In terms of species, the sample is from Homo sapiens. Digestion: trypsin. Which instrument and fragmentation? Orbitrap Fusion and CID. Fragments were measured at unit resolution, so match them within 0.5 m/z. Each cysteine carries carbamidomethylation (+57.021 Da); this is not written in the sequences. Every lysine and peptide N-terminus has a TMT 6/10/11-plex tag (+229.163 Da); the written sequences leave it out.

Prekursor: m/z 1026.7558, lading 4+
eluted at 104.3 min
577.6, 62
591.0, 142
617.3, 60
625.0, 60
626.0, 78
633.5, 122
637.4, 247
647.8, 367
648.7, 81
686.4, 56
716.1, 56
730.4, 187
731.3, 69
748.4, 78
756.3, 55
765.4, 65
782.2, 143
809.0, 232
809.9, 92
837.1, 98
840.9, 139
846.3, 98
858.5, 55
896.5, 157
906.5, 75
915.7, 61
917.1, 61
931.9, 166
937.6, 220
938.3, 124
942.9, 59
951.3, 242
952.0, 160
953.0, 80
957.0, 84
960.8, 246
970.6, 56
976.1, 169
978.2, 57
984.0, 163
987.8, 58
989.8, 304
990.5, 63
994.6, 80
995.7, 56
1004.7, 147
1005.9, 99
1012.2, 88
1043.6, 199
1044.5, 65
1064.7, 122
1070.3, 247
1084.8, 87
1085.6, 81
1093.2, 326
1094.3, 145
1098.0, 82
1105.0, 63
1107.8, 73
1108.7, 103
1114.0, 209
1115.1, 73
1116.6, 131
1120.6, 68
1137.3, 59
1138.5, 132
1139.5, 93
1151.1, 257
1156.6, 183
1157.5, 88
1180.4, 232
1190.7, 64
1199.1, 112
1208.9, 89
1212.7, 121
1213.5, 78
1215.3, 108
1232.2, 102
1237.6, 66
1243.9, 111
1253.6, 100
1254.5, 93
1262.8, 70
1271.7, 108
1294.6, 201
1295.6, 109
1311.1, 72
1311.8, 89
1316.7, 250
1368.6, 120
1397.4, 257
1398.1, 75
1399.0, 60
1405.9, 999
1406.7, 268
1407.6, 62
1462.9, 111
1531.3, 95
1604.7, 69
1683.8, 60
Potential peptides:
1. NICLPSEHNPGNQNDFKPTNDDIEMQSSSK [very high]
PTMs: only the fixed ones | Backbone bonds with an ion: 15 of 29 | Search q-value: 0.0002 | Protein: A-kinase anchor protein 11 (AKAP11, Q9UKA4) | Location: 835-864 | Taxon: Homo sapiens | Order not fixed by the main ion series: N1-C3, P5-E7, P10-N12, Q13-D15, F16-K17, P18-T19, I23-E24, S27-K30
Fragment annotation:
ion	m/z
b8^2+	591.0
b3	617.3
y4	637.4
b9^2+	647.8
b4	730.4
b4 M+1	731.3
y5-NH3	748.4
y5	765.4
y6	896.5
b15^2+	960.8
b22^3+	989.8
b7	1043.6
b7 M+1	1044.5
y15^2+	1093.2
y8-H2O	1120.6
y8	1138.5
y8 M+1	1139.5
b17^2+	1212.7
y9	1253.6
y9 M+1	1254.5
y18^2+	1271.7
b9	1294.6
b9 M+1	1295.6
b19^2+	1311.8
y10	1368.6
y21^2+	1405.9
y22^2+	1462.9
y23^2+ or b23-H2O^2+	1531.3
b24^2+	1604.7